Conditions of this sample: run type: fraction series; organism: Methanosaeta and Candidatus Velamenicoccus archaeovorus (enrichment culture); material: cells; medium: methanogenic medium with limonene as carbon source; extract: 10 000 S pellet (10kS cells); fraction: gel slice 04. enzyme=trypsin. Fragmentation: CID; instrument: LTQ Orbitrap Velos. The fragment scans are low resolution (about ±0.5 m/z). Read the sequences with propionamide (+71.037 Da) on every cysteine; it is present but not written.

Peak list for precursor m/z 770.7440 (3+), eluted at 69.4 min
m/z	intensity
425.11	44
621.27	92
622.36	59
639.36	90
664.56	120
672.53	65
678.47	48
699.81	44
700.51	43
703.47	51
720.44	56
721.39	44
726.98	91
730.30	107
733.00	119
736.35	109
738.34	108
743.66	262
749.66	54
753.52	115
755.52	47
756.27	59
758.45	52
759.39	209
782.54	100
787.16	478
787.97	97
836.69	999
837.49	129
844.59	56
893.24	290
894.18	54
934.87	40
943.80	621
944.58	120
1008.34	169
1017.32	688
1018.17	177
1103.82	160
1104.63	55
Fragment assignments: 782.54 y7, 664.56 y12++, 743.66 y14++ +SA, 787.16 y15++ +S, 836.69 y16++ +V, 893.24 y17++ +L, 943.80 y18++ +T, 1017.32 y19++ +M(+15.99), 678.47 y19+++, 733.00 y20+++ +Y, 425.11 b3 +NYM(+15.99), 639.36 b5 +TL, 738.34 b6 +V, 1008.34 y19-H2O++, 621.27 b5-H2O, 720.44 b6-H2O
Peptide candidates:
1) NYM(+15.99)TLVSSAGIDFLPAITRPK [90%]
Molecular formula: C104H168N26O31S
Calculated monoisotopic mass: 2309.2090 Da
Mass error: +0.5 ppm
Bonds covered: 9 of 20
Measured neutral mass: 2309.210 Da